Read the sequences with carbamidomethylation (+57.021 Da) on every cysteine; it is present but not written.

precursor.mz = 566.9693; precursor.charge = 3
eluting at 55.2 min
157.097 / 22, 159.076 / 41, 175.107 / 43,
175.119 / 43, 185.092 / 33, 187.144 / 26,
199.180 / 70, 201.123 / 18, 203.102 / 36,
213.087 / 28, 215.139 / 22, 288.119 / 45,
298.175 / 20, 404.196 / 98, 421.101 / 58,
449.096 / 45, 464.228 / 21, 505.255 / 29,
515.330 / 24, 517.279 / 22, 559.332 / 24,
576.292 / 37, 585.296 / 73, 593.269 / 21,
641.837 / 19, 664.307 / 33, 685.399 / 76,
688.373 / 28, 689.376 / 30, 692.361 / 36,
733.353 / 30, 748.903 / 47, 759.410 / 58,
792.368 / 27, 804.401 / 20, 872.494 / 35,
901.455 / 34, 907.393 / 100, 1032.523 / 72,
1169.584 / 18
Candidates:
1. TTLTLHCIAEQQKR, 0.99
Mods: only the fixed ones; Molecular formula: C71H123N23O23S; Error: -1.3 ppm; Intensity explained: 40%; Protein match: Protein RecA (recA, Q5LRU0); Protein positions: 77-90; Species: Ruegeria pomeroyi
Ions assigned: 585.30 y9++, 1032.52 y8, 759.41 y6, 748.90 y12++, 175.12 y1, 175.11 a2, 576.29 y9-H2O++, 203.10 b2, 692.36 y11++, 872.49 y7, 185.09 b2-H2O, 688.37 y5, 559.33 y4, 298.18 b3-H2O, 641.84 y10++, 1169.58 y9
Probably mixed in: TGEITDIPCK/2 at m/z 567.28, with 159.08 b2, 288.12 b3, 404.20 y3, 517.28 y4, 733.35 y6

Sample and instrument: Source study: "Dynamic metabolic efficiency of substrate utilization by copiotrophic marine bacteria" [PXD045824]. The study's record names Alteromonas macleodii and Ruegeria pomeroyi DSS-3. Proteins were proteolysed with trypsin. Measurements were performed with Orbitrap Fusion as the instrument.